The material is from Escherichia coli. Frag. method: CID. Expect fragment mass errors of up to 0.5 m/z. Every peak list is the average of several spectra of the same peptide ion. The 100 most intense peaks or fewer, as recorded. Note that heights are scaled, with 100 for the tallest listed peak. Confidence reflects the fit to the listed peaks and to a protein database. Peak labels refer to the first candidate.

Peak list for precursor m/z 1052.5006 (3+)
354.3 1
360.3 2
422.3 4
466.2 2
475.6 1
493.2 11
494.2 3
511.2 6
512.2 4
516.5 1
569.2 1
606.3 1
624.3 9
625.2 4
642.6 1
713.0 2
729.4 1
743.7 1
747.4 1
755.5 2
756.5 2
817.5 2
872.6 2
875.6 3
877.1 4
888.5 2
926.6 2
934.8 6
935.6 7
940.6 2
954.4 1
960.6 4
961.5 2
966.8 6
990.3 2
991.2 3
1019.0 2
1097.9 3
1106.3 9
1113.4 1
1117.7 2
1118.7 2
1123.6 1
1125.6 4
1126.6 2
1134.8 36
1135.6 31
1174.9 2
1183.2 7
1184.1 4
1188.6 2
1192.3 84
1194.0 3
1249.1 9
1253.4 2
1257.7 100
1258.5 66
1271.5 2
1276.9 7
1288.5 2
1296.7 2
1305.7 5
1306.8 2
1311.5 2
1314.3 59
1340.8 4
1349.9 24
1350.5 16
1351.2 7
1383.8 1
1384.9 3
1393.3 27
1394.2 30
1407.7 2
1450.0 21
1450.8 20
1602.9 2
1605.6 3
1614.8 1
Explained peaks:
877.1: y15++
991.2: y17++
1106.3: y19++
1134.8: y20++
1192.3: y21++
1257.7: y22++
1314.3: y23++
1349.9: y24++
1393.3: y25++
1450.0: y26++
1125.6: y20-H2O++
1183.2: y21-H2O++
1340.8: y24-H2O++
511.2: b5-H2O
624.3: b6-H2O
755.5: b7-H2O
1271.5: b12-NH3
625.2: b6-H2O isotope
ID: EQLSALMDGETLDSELLNELAHNPEMQK (confidence 90%)
Modifications: none | Chemical formula: C132H215N35O50S2 | Monoisotopic mass: 3154.4798 Da | Protein's organism: Escherichia coli